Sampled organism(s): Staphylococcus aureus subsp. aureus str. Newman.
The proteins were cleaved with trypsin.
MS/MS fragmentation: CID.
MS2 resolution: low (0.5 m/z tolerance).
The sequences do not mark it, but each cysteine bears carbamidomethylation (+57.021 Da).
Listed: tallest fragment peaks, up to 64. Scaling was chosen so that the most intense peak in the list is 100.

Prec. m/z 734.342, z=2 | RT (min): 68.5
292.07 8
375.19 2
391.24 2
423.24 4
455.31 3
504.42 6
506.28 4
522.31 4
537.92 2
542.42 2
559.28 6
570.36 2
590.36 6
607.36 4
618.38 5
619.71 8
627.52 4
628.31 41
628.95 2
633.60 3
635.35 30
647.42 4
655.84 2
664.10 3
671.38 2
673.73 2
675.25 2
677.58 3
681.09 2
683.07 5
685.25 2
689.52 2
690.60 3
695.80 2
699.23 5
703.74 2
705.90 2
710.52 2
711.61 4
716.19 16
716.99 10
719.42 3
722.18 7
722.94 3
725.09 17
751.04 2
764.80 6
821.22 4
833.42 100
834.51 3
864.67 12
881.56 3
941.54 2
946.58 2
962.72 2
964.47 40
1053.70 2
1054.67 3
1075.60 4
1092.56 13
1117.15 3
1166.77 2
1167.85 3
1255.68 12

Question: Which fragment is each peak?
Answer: 391.24 -> y3, 506.28 -> y4, 833.42 -> y7, 964.47 -> y8, 1092.56 -> y9, 1255.68 -> y10, 628.31 -> y10 2+, 504.42 -> b4, 719.42 -> y6-NH3, 1075.60 -> y9-NH3, 607.36 -> a5, 635.35 -> y5 or b5, 725.09 -> precursor-H2O 2+, 834.51 -> y7 isotope

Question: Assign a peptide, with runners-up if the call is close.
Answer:
1. LVYQMPTEDESR	99%

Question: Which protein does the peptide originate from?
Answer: Nicotinate phosphoribosyltransferase (nadC, A0A0H3K9A0), residues 424 to 435.

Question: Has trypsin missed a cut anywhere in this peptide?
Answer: It has none.